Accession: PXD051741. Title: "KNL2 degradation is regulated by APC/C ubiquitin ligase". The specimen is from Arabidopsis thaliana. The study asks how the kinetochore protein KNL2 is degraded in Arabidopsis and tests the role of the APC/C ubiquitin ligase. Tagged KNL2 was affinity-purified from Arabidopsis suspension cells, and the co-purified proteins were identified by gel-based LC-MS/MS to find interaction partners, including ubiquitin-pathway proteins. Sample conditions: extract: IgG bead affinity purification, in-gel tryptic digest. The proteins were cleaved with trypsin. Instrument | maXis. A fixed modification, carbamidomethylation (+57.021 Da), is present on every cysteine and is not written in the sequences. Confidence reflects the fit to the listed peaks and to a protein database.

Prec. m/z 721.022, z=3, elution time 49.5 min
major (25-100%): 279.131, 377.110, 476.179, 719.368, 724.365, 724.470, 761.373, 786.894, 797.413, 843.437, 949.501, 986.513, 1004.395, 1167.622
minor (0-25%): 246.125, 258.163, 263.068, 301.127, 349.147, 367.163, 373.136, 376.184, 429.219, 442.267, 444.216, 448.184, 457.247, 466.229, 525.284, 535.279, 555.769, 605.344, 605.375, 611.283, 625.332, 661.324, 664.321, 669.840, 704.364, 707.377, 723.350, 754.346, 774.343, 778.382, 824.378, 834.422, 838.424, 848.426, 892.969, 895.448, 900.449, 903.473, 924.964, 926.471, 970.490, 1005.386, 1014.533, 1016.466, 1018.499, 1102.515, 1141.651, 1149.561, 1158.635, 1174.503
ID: DM(+15.99)NVLYQNPHEAQLLFGR (high)
Modified residues: oxidation on M2
Backbone bonds with an ion: 6 of 17
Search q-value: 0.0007
Neutral mass: 2160.044 Da
Stretches of unproven order: D1-M2, Y6-N8, P9-Q13, L14-R18
Peak assignments:
| m/z | ion |
|---|---|
| 263.07 | b(2) |
| 377.11 | b(3) |
| 448.18 | a(4) |
| 476.18 | b(4) |
| 605.38 | y(5) |
| 778.38 | y(13)-NH3^2 |
| 786.89 | y(13)^2 |
| 843.44 | y(14)^2 |
| 892.97 | y(15)^2 |
| 1167.62 | y(10) |